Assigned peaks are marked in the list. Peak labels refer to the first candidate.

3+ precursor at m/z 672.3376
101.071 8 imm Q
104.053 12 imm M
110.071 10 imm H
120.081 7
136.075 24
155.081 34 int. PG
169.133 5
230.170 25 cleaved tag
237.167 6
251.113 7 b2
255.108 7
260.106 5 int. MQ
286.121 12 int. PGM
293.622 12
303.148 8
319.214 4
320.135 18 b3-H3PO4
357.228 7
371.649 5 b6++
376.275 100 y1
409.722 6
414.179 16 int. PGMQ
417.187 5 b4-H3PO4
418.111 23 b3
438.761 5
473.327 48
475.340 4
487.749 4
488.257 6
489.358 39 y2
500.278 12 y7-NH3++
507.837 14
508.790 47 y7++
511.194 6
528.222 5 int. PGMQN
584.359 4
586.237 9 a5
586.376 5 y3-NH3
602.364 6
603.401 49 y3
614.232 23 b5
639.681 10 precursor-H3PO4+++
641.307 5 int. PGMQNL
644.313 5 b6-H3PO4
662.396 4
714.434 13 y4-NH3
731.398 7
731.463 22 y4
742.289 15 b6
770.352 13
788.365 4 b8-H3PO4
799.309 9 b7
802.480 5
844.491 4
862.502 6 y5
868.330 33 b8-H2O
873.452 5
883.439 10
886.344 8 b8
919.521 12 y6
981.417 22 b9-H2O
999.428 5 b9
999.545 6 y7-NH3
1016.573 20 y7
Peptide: [Acetyl]-AHS[Phospho]PVQGSLPGMQNLK[TMT6plex]
Certainty: near certain
Molecular formula: C81[13C]4H141N23[15N]O28PS; Monoisotopic mass: 2013.9910 Da; Mass error: -0.0 ppm; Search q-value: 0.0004; From protein: Serine/threonine-protein kinase 24 (stk24b, A0A0R4IN78); Position in protein: 2-17; Species: Danio rerio; Observed mass: 2013.991 Da; Order taken from the database: A1-H2, P4-V5

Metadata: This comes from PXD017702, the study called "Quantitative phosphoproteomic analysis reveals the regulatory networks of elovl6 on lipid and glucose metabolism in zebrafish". Organism: Danio rerio. Recorded for this sample: material: liver; extract: IMAC phosphopeptide enrichment; tmt mix: wild type and elovl6 knockout livers. The proteins were cleaved with trypsin. Spectra were recorded on Q Exactive Plus using HCD fragmentation.